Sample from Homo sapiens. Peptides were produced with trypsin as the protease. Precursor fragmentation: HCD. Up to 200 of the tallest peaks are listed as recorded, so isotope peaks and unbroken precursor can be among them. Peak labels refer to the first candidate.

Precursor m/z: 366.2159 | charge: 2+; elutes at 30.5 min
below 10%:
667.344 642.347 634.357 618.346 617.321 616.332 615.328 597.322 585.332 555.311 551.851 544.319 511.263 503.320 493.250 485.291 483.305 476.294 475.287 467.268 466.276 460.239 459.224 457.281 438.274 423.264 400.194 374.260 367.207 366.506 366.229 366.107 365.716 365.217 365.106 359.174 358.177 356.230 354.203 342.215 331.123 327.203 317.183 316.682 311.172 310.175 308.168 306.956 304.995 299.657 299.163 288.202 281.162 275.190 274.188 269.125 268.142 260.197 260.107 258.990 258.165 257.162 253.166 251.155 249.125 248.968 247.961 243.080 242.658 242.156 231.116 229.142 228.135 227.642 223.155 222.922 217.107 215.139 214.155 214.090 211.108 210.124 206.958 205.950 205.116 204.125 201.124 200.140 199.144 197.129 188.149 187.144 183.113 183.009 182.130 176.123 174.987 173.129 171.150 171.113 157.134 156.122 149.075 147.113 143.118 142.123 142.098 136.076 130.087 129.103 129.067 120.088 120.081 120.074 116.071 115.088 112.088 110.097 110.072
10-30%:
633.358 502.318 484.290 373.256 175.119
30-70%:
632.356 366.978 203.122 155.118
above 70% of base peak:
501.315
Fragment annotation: y1 = 175.119, y2 = 274.188, y3 = 373.256, y4 = 501.315, y5 = 632.356, y5^2+ = 316.682, b2 = 231.116, b3 = 359.174, y2-17 = 257.162, y3-17 = 356.230, y4-18 = 483.305, y4-17 = 484.290, y5-17 = 615.328, y5-17^2+ = 308.168, a2 = 203.122, int. VV-28 = 171.150, int. VV = 199.144, int. QV-28 = 200.140, int. QV = 228.135, int. MQ = 260.107, int. QVV = 327.203, Imm-R-17 = 112.088, y1 isotope = 176.123, a2 isotope = 204.125, y2-17 isotope = 258.165, y2 isotope = 275.190, y5^2+ isotope = 317.183, y3 isotope = 374.260, y4-17 isotope = 485.291, y4 isotope = 502.318, y4 2nd isotope = 503.320, y5-17 isotope = 616.332, y5 isotope = 633.358, y5 2nd isotope = 634.357
ID: VMQVVR
ID confidence: 0.99
Alternatives: none found
Molecular formula: C31H58N10O8S; Measured neutral mass: 730.417 Da